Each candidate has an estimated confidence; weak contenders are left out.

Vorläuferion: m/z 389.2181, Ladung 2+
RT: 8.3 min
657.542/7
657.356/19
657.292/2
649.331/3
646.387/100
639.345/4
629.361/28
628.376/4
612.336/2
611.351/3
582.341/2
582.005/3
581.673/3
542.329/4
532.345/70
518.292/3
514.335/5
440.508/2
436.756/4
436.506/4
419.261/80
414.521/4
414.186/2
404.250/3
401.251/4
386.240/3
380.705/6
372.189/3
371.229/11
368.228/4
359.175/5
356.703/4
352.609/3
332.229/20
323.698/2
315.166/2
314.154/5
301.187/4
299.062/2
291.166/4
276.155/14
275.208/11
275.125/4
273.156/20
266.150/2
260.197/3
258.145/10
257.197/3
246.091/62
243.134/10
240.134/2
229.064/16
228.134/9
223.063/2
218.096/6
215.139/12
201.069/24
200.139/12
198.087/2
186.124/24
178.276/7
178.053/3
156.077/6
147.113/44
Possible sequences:
- MNISGKK | confident, 99%
Explained intensity: 73%; Bonds covered: 6 of 6; Taxon: Homo sapiens; Precursor neutral mass: 776.422 Da; Residues whose order the peaks leave open: none
Peak labels:
m/z 646.387: y6+
m/z 419.261: y4+
m/z 532.345: y5+
m/z 246.091: b2+
m/z 147.113: y1+
m/z 629.361: y6-NH3+
m/z 186.124: int(GK)
m/z 273.156: int(SGK)
m/z 332.229: y3+
m/z 229.064: b2-NH3+
m/z 200.139: int(NI-CO)
m/z 275.208: y2+
m/z 258.145: int(ISG)
m/z 228.134: int(NI)
m/z 380.705: prec-NH3++
m/z 218.096: a2+
m/z 514.335: y5-H2O+
m/z 359.175: b3+
m/z 401.251: y4-H2O+
m/z 628.376: y6-H2O+
m/z 386.240: int(ISGK)
m/z 372.189: int(NISG)
m/z 257.197: y2-H2O+
m/z 323.698: y6++
m/z 315.166: int(NIS)
m/z 240.134: int(ISG-H2O)

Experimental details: Species listed for the study: Homo sapiens and Mus musculus. PAC digest on HILIC beads (KingFisher) with trypsin; nanoLC on 25 cm Aurora C18 column, 70 min gradient; Orbitrap Fusion Lumos, DIA mode (45 windows). Sample conditions: genotype: JMJD5 catalytically dead mutant. Proteolysis: trypsin. How were the spectra acquired? On Orbitrap Fusion Lumos, using HCD.